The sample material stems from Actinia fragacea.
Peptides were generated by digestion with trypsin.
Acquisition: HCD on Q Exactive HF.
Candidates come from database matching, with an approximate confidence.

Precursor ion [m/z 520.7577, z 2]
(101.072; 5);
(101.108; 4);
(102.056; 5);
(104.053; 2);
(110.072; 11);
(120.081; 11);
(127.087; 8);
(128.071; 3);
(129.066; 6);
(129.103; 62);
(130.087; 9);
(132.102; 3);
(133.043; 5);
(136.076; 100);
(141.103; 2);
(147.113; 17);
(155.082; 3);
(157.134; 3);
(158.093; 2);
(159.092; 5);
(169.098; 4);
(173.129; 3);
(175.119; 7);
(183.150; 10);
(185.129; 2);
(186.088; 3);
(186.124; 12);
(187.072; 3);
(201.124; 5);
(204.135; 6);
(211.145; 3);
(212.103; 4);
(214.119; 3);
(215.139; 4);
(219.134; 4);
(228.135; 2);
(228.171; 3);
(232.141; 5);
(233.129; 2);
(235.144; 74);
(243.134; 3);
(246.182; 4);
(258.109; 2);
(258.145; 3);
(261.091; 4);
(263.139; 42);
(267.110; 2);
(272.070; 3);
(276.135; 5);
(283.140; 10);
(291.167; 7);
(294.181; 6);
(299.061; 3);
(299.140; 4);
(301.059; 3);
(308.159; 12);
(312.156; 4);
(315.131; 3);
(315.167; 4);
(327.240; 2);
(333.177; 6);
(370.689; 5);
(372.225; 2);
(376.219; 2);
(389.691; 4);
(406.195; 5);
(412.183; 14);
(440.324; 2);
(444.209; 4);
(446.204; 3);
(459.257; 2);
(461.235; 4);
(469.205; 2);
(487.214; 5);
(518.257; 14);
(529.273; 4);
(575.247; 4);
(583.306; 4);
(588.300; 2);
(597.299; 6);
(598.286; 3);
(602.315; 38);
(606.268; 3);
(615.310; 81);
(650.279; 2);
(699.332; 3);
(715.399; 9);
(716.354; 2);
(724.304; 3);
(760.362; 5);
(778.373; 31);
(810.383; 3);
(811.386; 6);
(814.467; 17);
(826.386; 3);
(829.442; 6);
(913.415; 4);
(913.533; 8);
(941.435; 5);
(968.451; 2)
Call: VYYPGQEGK - almost certain, 99%
PTMs: none
Precursor mass error: +3.3 ppm
Share of listed intensity explained: 65%
Observed mass: 1039.501 Da
Termini: one end was not made by the enzyme
Interpreted peaks:
101.07 → Imm-Q
101.11 → Imm-K
102.06 → Imm-E
127.09 → internal PG-CO
129.10 → y1-H2O
130.09 → y1-NH3
136.08 → Imm-Y
147.11 → y1
155.08 → internal PG
158.09 → internal GQ-CO
186.09 → internal GQ
186.12 → y2-H2O
187.07 → internal EG
204.14 → y2
235.14 → a2
258.11 → internal QE
263.14 → b2
283.14 → internal PGQ
308.16 → y6 2+
315.13 → internal GQE
315.17 → y3-H2O
333.18 → y3
389.69 → y7 2+
412.18 → internal PGQE
444.21 → y4-NH3
446.20 → internal YPGQ
461.24 → y4
469.21 → internal PGQEG
518.26 → y5
597.30 → y6-H2O
598.29 → y6-NH3
615.31 → y6
760.36 → y7-H2O
778.37 → y7
941.44 → y8